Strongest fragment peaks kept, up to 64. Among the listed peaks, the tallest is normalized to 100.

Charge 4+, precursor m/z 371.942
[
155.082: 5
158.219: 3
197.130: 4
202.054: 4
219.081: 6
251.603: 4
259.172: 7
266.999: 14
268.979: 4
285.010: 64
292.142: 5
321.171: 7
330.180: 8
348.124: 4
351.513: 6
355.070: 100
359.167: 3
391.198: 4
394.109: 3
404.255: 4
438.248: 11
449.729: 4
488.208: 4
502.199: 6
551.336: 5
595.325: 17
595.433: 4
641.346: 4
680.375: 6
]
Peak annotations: 321.171 -> y5²⁺ | 359.167 -> b3 +RDS | 488.208 -> b4 +E | 292.142 -> b5-H2O²⁺
Candidates:
* RDSELDKHLESR 90%
Calculated mass: 1483.7379 Da
Share of listed intensity explained: 6%
Backbone bonds with an ion: 3 of 11
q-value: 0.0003
Protein match: Protein phosphatase 1B (Ppm1b, P36993)
Observed mass: 1483.739 Da

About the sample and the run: In terms of species, the sample is from Mus musculus. The digestion used trypsin. Spectra were acquired by HCD fragmentation; the instrument was Orbitrap Exploris 480.